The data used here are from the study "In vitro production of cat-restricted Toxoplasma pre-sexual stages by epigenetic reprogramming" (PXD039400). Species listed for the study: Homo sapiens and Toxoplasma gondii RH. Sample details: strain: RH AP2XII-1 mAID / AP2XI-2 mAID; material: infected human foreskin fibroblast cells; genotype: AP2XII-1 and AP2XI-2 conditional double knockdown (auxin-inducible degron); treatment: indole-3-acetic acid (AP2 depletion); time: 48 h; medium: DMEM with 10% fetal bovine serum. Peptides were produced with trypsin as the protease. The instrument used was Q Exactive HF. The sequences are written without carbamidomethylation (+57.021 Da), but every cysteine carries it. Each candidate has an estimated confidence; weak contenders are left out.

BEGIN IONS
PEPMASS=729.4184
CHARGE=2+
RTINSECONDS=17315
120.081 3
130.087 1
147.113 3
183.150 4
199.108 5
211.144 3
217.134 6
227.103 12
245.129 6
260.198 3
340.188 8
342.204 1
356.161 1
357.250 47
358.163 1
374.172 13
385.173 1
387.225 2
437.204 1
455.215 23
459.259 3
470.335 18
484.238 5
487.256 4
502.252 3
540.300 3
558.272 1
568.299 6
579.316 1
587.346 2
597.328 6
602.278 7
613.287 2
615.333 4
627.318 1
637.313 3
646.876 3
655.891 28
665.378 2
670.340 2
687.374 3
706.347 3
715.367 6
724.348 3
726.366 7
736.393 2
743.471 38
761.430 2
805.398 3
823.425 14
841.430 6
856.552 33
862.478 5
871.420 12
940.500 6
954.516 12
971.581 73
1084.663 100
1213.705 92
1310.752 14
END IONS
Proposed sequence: FPELDLSSVLPIK (99%)
Modifications: none
Molecular formula: C69H112N14O20
Monoisotopic mass: 1456.8177 Da
Error: +3.1 ppm
Explained intensity: 81%
Bond coverage: 10 of 12
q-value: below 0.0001
Source protein: NAD/NADP octopine/nopaline dehydrogenase, alpha-helical domain-containing protein (BN1205_083830, V4ZJ48)
Stretches of unproven order: S7-V9
Fragment ions:
  1084.66 y10
  1213.71 y11
  971.58 y9
  357.25 y3
  743.47 y7
  856.55 y8
  455.22 int PELD
  470.34 y4
  1310.75 y12
  374.17 b3
  871.42 b8-H2O
  227.10 int PE
  340.19 int PEL
  602.28 b5
  245.13 b2
  217.13 a2
  568.30 int PELDL
  715.37 b6
  199.11 int PE-CO
  487.26 b4
  183.15 int LP-CO
  147.11 y1
  211.14 int LP
  260.20 y2
  646.88 y12-H2O++
  120.08 imm F
  687.37 a6
  459.26 a4
  387.23 int LSSV
  356.16 b3-H2O
  342.20 int LDL
  358.16 int ELD
  130.09 y1-NH3